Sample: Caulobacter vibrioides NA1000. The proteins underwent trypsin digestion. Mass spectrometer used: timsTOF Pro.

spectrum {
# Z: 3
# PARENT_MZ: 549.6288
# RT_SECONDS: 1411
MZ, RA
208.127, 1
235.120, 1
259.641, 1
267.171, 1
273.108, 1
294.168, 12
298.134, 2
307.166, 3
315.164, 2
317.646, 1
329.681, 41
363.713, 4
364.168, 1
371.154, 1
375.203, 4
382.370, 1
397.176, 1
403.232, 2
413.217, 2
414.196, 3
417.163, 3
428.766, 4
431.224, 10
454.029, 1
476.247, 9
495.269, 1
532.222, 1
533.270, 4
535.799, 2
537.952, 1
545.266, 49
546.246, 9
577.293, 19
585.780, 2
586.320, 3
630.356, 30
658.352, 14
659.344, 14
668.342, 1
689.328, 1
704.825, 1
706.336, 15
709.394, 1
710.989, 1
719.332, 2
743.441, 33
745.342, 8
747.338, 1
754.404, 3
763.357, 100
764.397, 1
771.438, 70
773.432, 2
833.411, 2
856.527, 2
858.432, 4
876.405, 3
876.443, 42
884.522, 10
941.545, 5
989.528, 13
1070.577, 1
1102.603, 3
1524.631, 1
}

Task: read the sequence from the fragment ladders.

Precursor record: m/z 549.6288 | charge 3+ | neutral mass 1645.865 Da.

The y series goes from the C-terminus, and its starting value is water plus a proton (19.018):
y 375.203: +356.185 = unidentified residues
y 476.247: +101.044 = T
y 577.293: +101.046 = T
y 706.336: +129.043 = E
y 763.357: +57.021 = G
y 876.443: +113.086 = L/I
y 989.528: +113.085 = L/I
y 1102.603: +113.075 = L/I
How far from the last y ion to MH+? 544.27 = unidentified residues

b ions, from the N-terminus, starting at a proton (1.007):
b2 294.168: +293.161 = maybe H + R; order not shown
b3 431.224: +137.056 = H
b4 545.266: +114.042 = N
b5 658.352: +113.086 = L/I
b6 771.438: +113.086 = L/I
b7 884.522: +113.084 = L/I
b8 941.545: +57.023 = G
b9 1070.577: +129.032 = E

These singly charged ions give only part of the sequence: [gap 293.161]HNLLLGETT[gap 356.185]. Any L could be I.

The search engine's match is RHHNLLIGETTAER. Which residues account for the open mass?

293.161 Da is RH, whose residues add up to 293.160.
356.185 Da is AER, whose residues add up to 356.181.
Total: 1645.865 Da calculated, 1645.865 Da from the precursor.

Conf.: firm, 99%
Explained peaks: y7 (763.357), b6 (771.438), b4 (545.266), y8 (876.443), b5(2+) (329.681), a6 (743.441), a5 (630.356), y5 (577.293), y6 (706.336), b5 (658.352), y9 (989.528), b2 (294.168), b3 (431.224), b7 (884.522), y4 (476.247), y7-H2O (745.342), b8 (941.545), y3 (375.203), y8-H2O (858.432), b3-NH3 (414.196), b10(2+) (586.320), b6-NH3 (754.404), y10 (1102.603), b3-H2O (413.217), a3 (403.232), b9(2+) (535.799), a7 (856.527), y9(2+) (495.269), b9 (1070.577)